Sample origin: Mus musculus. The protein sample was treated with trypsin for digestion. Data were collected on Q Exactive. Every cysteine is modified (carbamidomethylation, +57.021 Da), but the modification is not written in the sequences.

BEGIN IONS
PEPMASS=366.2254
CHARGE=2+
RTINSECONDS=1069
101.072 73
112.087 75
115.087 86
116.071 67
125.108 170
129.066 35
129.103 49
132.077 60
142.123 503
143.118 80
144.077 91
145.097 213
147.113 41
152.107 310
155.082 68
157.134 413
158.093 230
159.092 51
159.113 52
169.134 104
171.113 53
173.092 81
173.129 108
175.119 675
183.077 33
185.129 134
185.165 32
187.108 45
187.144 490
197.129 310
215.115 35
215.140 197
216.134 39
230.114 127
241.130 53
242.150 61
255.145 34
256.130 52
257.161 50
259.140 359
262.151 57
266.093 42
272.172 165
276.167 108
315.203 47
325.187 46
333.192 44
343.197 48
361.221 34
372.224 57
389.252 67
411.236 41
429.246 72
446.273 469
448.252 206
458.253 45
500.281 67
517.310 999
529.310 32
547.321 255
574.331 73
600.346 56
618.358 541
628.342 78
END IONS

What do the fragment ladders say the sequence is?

The neutral mass calculated from the precursor m/z 366.2254 and charge 2+ is 730.436 Da.

y ions in order from the C-terminus, measured from water plus a proton (19.018):
y1 175.119: +156.101 = R
y2 276.167: +101.048 = T
y3 389.252: +113.085 = L/I
y4 446.273: +57.021 = G
y5 517.310: +71.037 = A
y6 618.358: +101.048 = T
MH+ - last y ion: 113.09 = L/I

b ions: N-terminus first, starting mass one proton (1.007):
b2 215.140: +214.133 = a gap that fits L/I + T (order open)
b? 343.197: +128.057 = a gap that fits Q, or A + G (order open)
From the last b ion to the whole peptide (MH+, less water): 370.24 = a stretch of undetermined residues

Record: peptide LTAGLTR, matched; mass 730.434 Da, calculated. The ladders do not distinguish L from I.

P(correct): 0.99
Ions assigned: 517.310 is y5+; 175.119 is y1+; 618.358 is y6+; 187.144 is a2+; 446.273 is y4+; 259.140 is y2-NH3+; 197.129 is b2-H2O+; 158.093 is y1-NH3+; 145.097 is internal TA-CO; 215.140 is b2+; 230.114 is internal TAG; 276.167 is y2+; 173.092 is internal TA; 143.118 is internal GL-CO; 112.087 is Imm-R-NH3; 101.072 is internal AG-CO; 429.246 is y4-NH3+; 155.082 is internal TA-H2O; 500.281 is y5-NH3+; 389.252 is y3+; 242.150 is internal AGL; 372.224 is y3-NH3+; 600.346 is y6-H2O+; 171.113 is internal GL; 343.197 is b4+; 315.203 is a4+; 325.187 is b4-H2O+; 129.066 is internal AG